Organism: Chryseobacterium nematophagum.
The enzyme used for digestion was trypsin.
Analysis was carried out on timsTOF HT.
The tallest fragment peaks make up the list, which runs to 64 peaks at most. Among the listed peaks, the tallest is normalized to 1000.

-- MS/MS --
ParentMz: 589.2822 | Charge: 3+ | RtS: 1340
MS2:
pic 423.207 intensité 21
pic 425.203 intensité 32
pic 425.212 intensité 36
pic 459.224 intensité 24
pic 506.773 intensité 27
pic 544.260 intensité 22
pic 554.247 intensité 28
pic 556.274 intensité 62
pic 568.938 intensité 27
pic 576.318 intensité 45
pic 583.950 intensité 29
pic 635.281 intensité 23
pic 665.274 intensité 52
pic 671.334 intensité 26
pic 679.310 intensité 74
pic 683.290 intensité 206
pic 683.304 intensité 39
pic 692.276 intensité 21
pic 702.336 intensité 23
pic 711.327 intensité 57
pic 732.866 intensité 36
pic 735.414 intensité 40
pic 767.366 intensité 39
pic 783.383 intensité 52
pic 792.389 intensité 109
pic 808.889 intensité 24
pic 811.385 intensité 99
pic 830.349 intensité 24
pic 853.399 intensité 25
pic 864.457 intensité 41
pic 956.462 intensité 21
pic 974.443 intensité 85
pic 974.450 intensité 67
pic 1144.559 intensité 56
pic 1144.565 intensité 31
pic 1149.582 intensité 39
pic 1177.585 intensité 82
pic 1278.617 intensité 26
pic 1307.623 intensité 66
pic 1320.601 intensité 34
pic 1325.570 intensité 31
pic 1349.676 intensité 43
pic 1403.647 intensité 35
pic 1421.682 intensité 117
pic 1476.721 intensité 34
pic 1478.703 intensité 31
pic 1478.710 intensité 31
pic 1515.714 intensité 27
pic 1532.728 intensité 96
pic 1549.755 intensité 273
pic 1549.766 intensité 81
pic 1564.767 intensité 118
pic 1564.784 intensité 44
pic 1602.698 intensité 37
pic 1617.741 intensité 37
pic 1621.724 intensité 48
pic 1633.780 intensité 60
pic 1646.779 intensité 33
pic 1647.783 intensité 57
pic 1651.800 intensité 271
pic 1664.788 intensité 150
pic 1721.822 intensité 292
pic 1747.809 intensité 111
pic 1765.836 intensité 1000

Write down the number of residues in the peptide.
14 amino acid residues.

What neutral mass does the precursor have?
1764.825 Da, where the mass equals 3 times (m/z − 1.00728).

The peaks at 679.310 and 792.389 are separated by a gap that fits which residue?
Gap: 113.079 | Match: leucine or isoleucine (L/I) | Residue mass: 113.084

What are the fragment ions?
y3 +YDK 425.203 | y4 +E 554.247 | y5 +E 683.290 | y6 +K 811.385 | y7 +Y 974.450 | y9 +GI 1144.559 | y10 +Y 1307.623 | y11 +N 1421.682 | y11²⁺ 711.327 | y12 +K 1549.755 | y13 +D 1664.788 | b4 459.224 | b6 +YG 679.310 | b7 +I 792.389 | y5-H2O 665.274 | y11-H2O 1403.647 | y11-H2O²⁺ 702.336 | y12-NH3 1532.728 | y13-H2O 1646.779 | y13-NH3 1647.783 | b13-NH3 1602.698 | precursor 1765.836

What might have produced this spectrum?
TDKNYGIYKEEYDK (confidence 99%)

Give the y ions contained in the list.
y3, y4, y5, y6, y7, y9, y10, y11, y12 and y13.

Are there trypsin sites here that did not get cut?
The sequence shows 2: after K3 and K9.